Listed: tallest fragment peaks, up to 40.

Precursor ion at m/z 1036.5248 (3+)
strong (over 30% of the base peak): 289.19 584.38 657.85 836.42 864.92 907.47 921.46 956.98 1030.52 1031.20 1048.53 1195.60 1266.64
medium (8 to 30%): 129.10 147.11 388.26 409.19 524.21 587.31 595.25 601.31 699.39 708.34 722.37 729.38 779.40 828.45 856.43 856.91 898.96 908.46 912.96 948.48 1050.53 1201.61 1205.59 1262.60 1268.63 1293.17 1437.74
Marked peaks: 129.10 y1-H2O; 147.11 y1; 289.19 y3; 388.26 y4; 409.19 b4; 524.21 b5; 584.38 y6; 595.25 b6; 601.31 b11++; 657.85 b12++; 699.39 y7; 708.34 b7; 722.37 b13++; 779.40 b14++; 828.45 y8; 836.42 b8; 864.92 b16++; 912.96 b17-NH3++; 921.46 b17++; 948.48 b18-NH3++; 956.98 b18++; 1030.52 b19++; 1048.53 y10; 1050.53 b20-NH3++; 1195.60 y11; 1201.61 b11; 1262.60 b23++; 1266.64 y12
Suggested sequence: N[+0.9840]GVHDALKDHLIENNGIAFGYEDPVVAAK
Conf.: highly likely, 90%
Elemental formula: C138H211N37O45
Explained intensity: 79%
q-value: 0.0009
From protein: Large ribosomal subunit protein uL10 (rplJ, A0A4P6HP54)
Residues: 64-92
Neutral mass: 3106.553 Da
Stretches of unproven order: N1-H4, D9-L11, N15-G16, G20-Y21, P24-V25

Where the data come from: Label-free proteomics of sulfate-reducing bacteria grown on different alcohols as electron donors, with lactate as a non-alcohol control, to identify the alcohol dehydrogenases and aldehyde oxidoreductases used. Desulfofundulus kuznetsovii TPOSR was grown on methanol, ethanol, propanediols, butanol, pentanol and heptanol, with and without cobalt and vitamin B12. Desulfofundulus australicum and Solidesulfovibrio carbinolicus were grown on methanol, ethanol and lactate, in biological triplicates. The sample: material: cells; genotype: wild type; treatment: electron donor: ethanol; dose: 20 mM; medium: sulfate basal medium with cobalt and vitamin B12; time: mid-exponential phase. Enzyme: trypsin. The instrument was Orbitrap Exploris 480, and the fragmentation method was HCD.